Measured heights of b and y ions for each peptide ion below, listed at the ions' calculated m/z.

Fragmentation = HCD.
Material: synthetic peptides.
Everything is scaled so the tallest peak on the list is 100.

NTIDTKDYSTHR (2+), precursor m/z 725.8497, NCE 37
175.119	65	y1
216.098	79	b2
312.178	12	y2
329.182	7	b3
453.725	11	y7++
500.258	31	y4
504.249	13	y8++
561.762	8	y9++
618.304	7	y10++
663.321	100	y5
778.348	79	y6
906.443	39	y7
1007.490	67	y8
1122.517	90	y9
1235.601	17	y10

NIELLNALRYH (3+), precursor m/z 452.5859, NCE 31
156.077	100	y1
228.134	25	b2
319.140	9	y2
330.185	7	y5++
357.177	6	b3
387.206	30	y6++
443.748	52	y7++
475.241	20	y3
500.290	23	y8++
564.812	22	y9++
588.325	33	y4
659.362	29	y5
773.405	73	y6
886.489	30	y7

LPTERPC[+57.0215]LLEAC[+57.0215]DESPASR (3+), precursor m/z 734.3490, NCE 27
175.119	5	y1
211.144	16	b2
215.624	5	y4++
262.151	5	y2
312.192	3	b3
333.188	3	y3
427.713	26	b7++
430.241	57	y4
461.190	38	y8++
484.255	69	b8++
496.709	17	y9++
517.273	62	y5
540.797	33	b9++
561.230	7	y10++
597.336	12	b5
605.318	69	b10++
617.772	3	y11++
640.837	41	b11++
646.315	50	y6
720.852	12	b12++
761.342	100	y7
778.366	26	b13++
802.856	9	y14++
842.887	16	b14++
854.419	17	b7
880.906	7	y15++
886.403	7	b15++
921.373	93	y8
945.428	10	y16++
967.503	33	b8
970.448	2	b17++
992.410	83	y9
995.951	88	y17++
1044.478	66	y18++
1080.587	24	b9
1121.453	50	y10
1209.630	22	b10
1234.537	9	y11
1280.667	19	b11

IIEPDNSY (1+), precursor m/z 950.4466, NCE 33
182.081	2	y1
227.175	19	b2
269.113	10	y2
356.218	6	b3
383.156	10	y3
498.183	5	y4
595.236	100	y5
724.278	5	y6

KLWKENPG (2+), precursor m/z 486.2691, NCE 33
173.092	100	y2
242.186	7	b2
287.135	6	y3
416.178	3	y4
428.266	9	b3
448.753	2	b7++
544.273	15	y5
556.361	3	b4
685.403	5	b5
730.352	33	y6
799.446	14	b6
843.436	13	y7

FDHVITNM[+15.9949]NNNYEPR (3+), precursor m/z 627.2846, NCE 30
175.119	9	y1
250.119	1	b4++
263.103	2	b2
272.172	100	y2
357.184	1	b6++
396.685	2	y6++
400.162	32	b3
401.214	26	y3
414.206	3	b7++
487.724	8	b8++
499.230	31	b4
527.225	4	y8++
544.745	1	b9++
564.278	39	y4
584.246	1	y9++
601.767	4	b10++
612.314	23	b5
658.788	2	b11++
678.321	32	y5
713.362	8	b6
740.320	2	b12++
792.363	17	y6
827.405	10	b7
906.406	13	y7
974.440	5	b8
1088.483	1	b9

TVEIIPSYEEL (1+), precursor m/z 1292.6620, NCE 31
132.102	2	y1
201.123	24	b2
261.145	3	y2
330.166	91	b3
390.187	3	y3
443.250	69	b4
553.250	6	y4
556.334	7	b5
737.335	100	y6
850.419	15	y7

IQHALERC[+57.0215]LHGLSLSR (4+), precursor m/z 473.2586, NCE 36
175.119	27	y1
242.150	10	b2
262.151	12	y2
375.235	14	y3
379.209	6	b3
385.219	13	y7++
420.221	2	b10+++
450.246	2	b4
462.267	67	y4
480.930	2	y12+++
504.609	11	y13+++
550.295	43	y14+++
575.351	20	y5
599.827	16	y10++
632.373	78	y6
664.349	13	y11++
720.891	47	y12++
756.409	100	y13++
769.432	20	y7
1008.504	2	b8
1042.546	6	y9